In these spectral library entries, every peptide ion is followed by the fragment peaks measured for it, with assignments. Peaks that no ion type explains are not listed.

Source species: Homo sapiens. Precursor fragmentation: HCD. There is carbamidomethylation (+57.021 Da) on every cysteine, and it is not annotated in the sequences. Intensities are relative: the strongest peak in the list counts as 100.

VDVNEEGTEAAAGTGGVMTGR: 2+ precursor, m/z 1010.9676
1593.710|16 = y17
1464.673|52 = y16
1335.633|83 = y15
1278.609|27 = y14
1177.565|51 = y13
1048.522|76 = y12
977.483|80 = y11
906.447|87 = y10
835.409|100 = y9
778.387|18 = y8
677.340|29 = y7
557.256|22 = b5
464.228|26 = y4
458.188|20 = int DVNE
428.214|13 = b4
373.135|13 = int NEE
343.162|12 = int VNE
333.188|20 = y3
314.170|13 = b3
244.093|24 = int NE
232.141|22 = y2
215.103|22 = b2
214.119|12 = int VN
175.119|28 = y1
Chance of being right: 99%

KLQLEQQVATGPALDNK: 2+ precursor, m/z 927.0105
1370.689|27 = y13
1241.655|20 = y12
1196.660|19 = b11
1139.648|30 = b10
1113.601|18 = y11
1038.590|29 = b9
985.526|27 = y10
967.556|43 = b8
886.468|62 = y9
868.487|20 = b7
815.431|55 = y8
740.435|14 = b6
714.379|61 = y7
657.356|32 = y6
612.376|26 = b5
489.267|24 = y4
483.334|17 = b4
400.220|34 = int QVAT
376.184|52 = y3
370.247|24 = b3
329.182|32 = int VATG
261.156|100 = y2
244.130|16 = y2-NH3
242.188|14 = b2
226.120|16 = int GPA
147.113|21 = y1
129.103|70 = y1-H2O
101.072|19 = imm(Q)
Chance of being right: 99%

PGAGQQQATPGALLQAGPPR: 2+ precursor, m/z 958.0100
1689.900|1 = y17
1546.791|3 = b17
1504.814|12 = y15
1489.771|3 = b16
1487.808|1 = y15-H2O M+1
1486.797|1 = y15-H2O
1376.761|19 = y14
1359.731|4 = y14-NH3
1358.757|2 = y14-H2O
1290.683|3 = b14
1248.700|30 = y13
1177.662|36 = y12
1076.615|100 = y11
1064.505|3 = b12
979.566|5 = y10
949.494|21 = precursor-NH3 2+
948.998|12 = precursor-H2O 2+
922.535|1 = y9
851.509|6 = y8
839.397|19 = b9
822.378|7 = b9-NH3
821.387|12 = b9-H2O
738.346|7 = b8
721.321|5 = b8-NH3
710.356|3 = a8
667.311|13 = b7
650.289|5 = b7-NH3
649.306|1 = b7-H2O
625.339|8 = y6
539.255|13 = b6
522.231|7 = b6-NH3
521.247|2 = b6-H2O
497.280|7 = y5
426.243|9 = y4
411.196|13 = b5
394.169|6 = b5-NH3
385.180|1 = int QQQ
369.222|8 = y3
352.196|3 = y3-NH3
314.144|3 = int GQQ
283.138|5 = b4
272.172|1 = y2
257.123|4 = int QQ
226.117|5 = b3
175.118|1 = y1
155.081|3 = b2
Chance of being right: 99%

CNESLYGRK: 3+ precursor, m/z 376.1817
723.416|14 = y6
636.379|10 = y5
523.300|100 = y4
506.272|12 = y4-NH3
491.154|12 = b4
483.750|7 = y8 2+
474.135|4 = b4-NH3
473.146|12 = b4-H2O
417.729|15 = y7-H2O 2+
404.123|19 = b3
387.097|6 = b3-NH3
362.210|9 = y6 2+
360.236|61 = y3
343.210|9 = y3-NH3
318.695|8 = y5 2+
275.082|20 = b2
262.154|25 = y4 2+
258.056|15 = b2-NH3
244.093|9 = int NE
217.081|6 = int ES
216.098|7 = int NE-CO
201.124|7 = int SL
199.072|9 = int ES-H2O
173.129|16 = int SL-CO
147.113|29 = y1
136.076|81 = imm(Y)
133.043|46 = a1
130.087|15 = y1-NH3
129.103|43 = y1-H2O
102.055|15 = imm(E)
Chance of being right: 99%

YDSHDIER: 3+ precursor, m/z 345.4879
669.327|11 = y5
532.271|60 = y4
455.151|7 = int DSHD
436.197|44 = y7 2+
427.190|13 = y7-H2O 2+
417.244|24 = y3
378.683|31 = y6 2+
369.679|3 = y6-H2O 2+
340.123|8 = int DSH
335.168|66 = y5 2+
322.113|5 = int DSH-H2O
304.161|11 = y2
287.133|2 = y2-NH3
286.149|2 = y2-H2O
253.093|5 = int HD
251.101|1 = a2
225.096|8 = int SH
175.118|21 = y1
158.092|6 = y1-NH3
136.075|100 = imm(Y)
110.071|22 = imm(H)
Chance of being right: 99%

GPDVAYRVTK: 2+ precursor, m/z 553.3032
959.494|6 = b9
951.527|40 = y8
934.503|6 = y8-NH3
858.451|4 = b8
836.500|34 = y7
830.452|4 = a8
759.376|7 = b7
737.431|95 = y6
666.394|32 = y5
544.302|4 = precursor-H2O 2+
524.794|16 = y9 2+
503.334|8 = y4
476.268|5 = y8 2+
418.755|11 = y7 2+
369.178|10 = b4
341.182|39 = a4
270.109|100 = b3
252.099|6 = b3-H2O
248.161|11 = y2
213.087|25 = int PD
185.092|5 = int PD-CO
155.082|39 = b2
147.113|22 = y1
136.076|10 = imm(Y)
130.087|15 = y1-NH3
129.103|27 = y1-H2O
127.087|59 = a2
Chance of being right: 99%